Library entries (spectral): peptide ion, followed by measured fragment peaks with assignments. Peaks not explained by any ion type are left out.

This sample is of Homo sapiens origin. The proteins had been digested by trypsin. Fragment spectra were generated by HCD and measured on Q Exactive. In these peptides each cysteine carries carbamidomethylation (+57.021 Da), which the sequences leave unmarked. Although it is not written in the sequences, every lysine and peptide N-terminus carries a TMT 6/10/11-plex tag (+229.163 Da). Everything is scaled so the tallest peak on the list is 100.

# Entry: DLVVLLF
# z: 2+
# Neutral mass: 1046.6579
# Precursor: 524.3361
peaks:
120.081 17 = F immonium
166.086 10 = y1
230.170 3 = whole tag
279.170 4 = y2
345.197 18 = b1
430.286 10 = a2
458.281 44 = b2
529.354 11 = a3
557.349 100 = b3
628.424 6 = a4
656.417 94 = b4
741.505 3 = a5
769.501 20 = b5
Confidence in the match: very strong

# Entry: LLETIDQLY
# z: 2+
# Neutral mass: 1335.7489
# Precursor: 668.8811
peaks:
136.076 12 = Y immonium
182.081 11 = y1
187.144 7 = TI-CO internal
197.129 6 = TI-H2O internal
214.155 1 = QL-CO internal
215.139 3 = TI internal
216.098 1 = DQ-CO internal
229.118 8 = ID internal
230.170 20 = whole tag
242.150 3 = QL internal
243.134 1 = LE internal
244.093 16 = DQ internal
295.166 6 = y2
312.155 6 = TID-H2O internal
315.259 11 = a1
330.166 4 = TID internal
343.255 32 = b1
357.177 3 = IDQ internal
428.344 3 = a2
456.338 31 = b2
557.385 6 = a3
585.381 72 = b3
658.436 10 = a4
686.429 100 = b4
771.518 9 = a5
781.503 11 = b5-H2O
799.513 20 = b5
896.534 1 = b6-H2O
914.540 60 = b6
1014.601 8 = a7
1042.599 15 = b7
Confidence in the match: very strong

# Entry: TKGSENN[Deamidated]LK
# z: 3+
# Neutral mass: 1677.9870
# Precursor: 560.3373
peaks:
230.170 100 = whole tag
376.276 51 = y1
481.292 15 = b5(2+)
489.360 43 = y2
538.314 8 = b6(2+)
554.663 7 = prec-NH3(3+)
595.826 51 = b7(2+)
604.388 10 = y3
718.430 13 = y4
847.475 7 = y5
1057.612 5 = b6-H2O
1190.655 8 = b7
Confidence in the match: very strong

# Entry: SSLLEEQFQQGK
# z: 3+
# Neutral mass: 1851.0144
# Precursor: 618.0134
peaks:
120.081 59 = F immonium
230.170 45 = whole tag
240.098 19 = EQ-H2O internal
241.082 15 = EE-H2O internal
243.134 4 = LE internal
258.109 7 = EQ internal
259.092 7 = EE internal
272.668 3 = y3-NH3(2+)
276.134 10 = QF internal
317.202 9 = b1
376.241 4 = a2
376.276 31 = y1
386.223 4 = b2-H2O
404.234 23 = b2
433.298 100 = y2
489.324 17 = a3
499.309 6 = b3-H2O
517.319 77 = b3
543.347 4 = y3-H2O
544.329 23 = y3-NH3
561.356 59 = y3
602.408 9 = a4
630.403 76 = b4
671.404 4 = y4-H2O
672.388 24 = y4-NH3
689.415 22 = y4
731.450 12 = a5
759.445 83 = b5
836.482 12 = y5
860.495 9 = a6
888.488 37 = b6
988.551 8 = a7
1016.548 29 = b7
1163.620 3 = b8
Confidence in the match: very strong